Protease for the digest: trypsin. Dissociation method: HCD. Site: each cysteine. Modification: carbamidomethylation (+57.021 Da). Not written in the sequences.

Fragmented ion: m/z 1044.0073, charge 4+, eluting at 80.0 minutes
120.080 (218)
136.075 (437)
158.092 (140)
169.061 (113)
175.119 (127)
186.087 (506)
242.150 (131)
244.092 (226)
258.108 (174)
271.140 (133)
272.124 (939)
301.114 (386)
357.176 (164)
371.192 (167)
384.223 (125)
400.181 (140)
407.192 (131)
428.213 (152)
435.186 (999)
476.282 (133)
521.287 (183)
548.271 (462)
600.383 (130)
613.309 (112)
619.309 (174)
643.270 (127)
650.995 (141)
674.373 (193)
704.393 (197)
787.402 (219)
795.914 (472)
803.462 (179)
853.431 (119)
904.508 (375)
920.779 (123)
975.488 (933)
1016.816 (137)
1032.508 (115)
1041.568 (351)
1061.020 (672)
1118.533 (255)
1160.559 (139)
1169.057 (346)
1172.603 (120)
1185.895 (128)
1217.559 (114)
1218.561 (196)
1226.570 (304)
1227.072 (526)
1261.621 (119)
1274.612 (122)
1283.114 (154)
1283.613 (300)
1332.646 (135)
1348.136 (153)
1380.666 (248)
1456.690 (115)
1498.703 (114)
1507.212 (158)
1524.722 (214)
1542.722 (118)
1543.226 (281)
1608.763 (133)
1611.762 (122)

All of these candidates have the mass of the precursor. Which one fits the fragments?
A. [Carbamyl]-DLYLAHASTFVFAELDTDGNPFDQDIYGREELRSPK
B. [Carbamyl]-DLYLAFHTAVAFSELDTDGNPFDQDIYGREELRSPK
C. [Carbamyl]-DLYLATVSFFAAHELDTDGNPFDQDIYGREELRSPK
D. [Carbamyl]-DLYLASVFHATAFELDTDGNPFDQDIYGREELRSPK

Choice D, [Carbamyl]-DLYLASVFHATAFELDTDGNPFDQDIYGREELRSPK. Count the b and y ions that match: 18 for A, 16 for B, 16 for C and 21 for D.

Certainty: almost certain, 99%
Fragment matches: y5 at 600.383; y11^2 at 674.373; y13^2 at 795.914; y14^2 at 853.431; y16^2 at 975.488; y17^2 at 1032.508; y18^2 at 1061.020; y19^2 at 1118.533; y20^2 at 1169.057; y21^2 at 1226.570; y22^2 at 1283.114; y25^2 at 1456.690; y26^2 at 1507.212; y27^2 at 1542.722; b2 at 272.124; b3 at 435.186; b4 at 548.271; b5 at 619.309; b11 at 1261.621; b12 at 1332.646; b14 at 1608.763; y21-18^2 at 1217.559; y26-17^2 at 1498.703; b7-18 at 787.402; a3 at 407.192; internal-DQ at 244.092; internal-QDI at 357.176; imm. F at 120.080; imm. Y at 136.075; y21^2 M+1 at 1227.072; y22^2 M+1 at 1283.613; y27^2 M+1 at 1543.226